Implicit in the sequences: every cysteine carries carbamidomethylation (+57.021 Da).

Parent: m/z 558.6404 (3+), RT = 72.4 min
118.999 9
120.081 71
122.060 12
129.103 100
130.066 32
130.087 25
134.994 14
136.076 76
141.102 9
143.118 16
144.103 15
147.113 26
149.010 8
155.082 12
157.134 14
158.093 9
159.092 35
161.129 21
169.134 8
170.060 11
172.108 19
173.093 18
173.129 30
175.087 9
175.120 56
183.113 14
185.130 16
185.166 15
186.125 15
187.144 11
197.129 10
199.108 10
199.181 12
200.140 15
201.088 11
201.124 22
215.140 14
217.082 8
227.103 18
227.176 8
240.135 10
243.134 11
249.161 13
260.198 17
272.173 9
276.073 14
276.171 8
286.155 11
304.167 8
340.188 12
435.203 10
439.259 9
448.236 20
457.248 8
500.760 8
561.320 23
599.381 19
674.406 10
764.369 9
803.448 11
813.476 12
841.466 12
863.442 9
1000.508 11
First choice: KGRDEITAEILAMAR - near certain
Chemical formula: C70H124N22O23S; Monoisotopic mass: 1672.8930 Da; Intensity explained: 14%; Bond coverage: 6 of 14; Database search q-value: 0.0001; Stretches of unproven order: K1-G2, R3-A8, A12-A14
Matched peaks:
* 175.12 = y1
* 448.24 = y4
* 561.32 = y5
* 674.41 = y6
* 803.45 = y7
* 186.13 = b2
* 1000.51 = b9
* 500.76 = b9++
* 158.09 = y1-NH3

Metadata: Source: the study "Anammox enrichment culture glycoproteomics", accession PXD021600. The study's record names Candidatus Kuenenia stuttgartensis and Candidatus Brocadia sapporoensis. Sample conditions: material: enrichment culture biomass. The enzyme used for digestion was trypsin. Which instrument and fragmentation? Q Exactive and HCD.